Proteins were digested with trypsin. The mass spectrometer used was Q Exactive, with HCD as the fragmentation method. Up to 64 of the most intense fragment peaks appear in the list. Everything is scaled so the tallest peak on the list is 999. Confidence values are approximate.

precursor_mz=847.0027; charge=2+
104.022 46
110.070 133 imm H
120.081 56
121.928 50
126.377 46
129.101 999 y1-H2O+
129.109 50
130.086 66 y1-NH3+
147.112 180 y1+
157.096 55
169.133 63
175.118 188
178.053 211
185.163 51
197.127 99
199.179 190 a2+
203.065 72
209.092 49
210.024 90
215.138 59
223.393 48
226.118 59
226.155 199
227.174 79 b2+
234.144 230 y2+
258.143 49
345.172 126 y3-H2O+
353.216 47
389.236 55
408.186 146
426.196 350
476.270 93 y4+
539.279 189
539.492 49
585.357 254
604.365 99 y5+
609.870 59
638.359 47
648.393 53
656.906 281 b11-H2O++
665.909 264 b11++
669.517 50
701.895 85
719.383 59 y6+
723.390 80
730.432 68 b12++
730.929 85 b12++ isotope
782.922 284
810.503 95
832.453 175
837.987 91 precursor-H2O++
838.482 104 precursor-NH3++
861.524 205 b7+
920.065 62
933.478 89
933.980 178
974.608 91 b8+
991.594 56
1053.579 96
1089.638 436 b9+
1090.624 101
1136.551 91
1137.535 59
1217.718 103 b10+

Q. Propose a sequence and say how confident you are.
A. LLLHRVEIDKLESK
Probability correct: 99%

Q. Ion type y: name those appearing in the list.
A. y1, y2, y4, y5 and y6.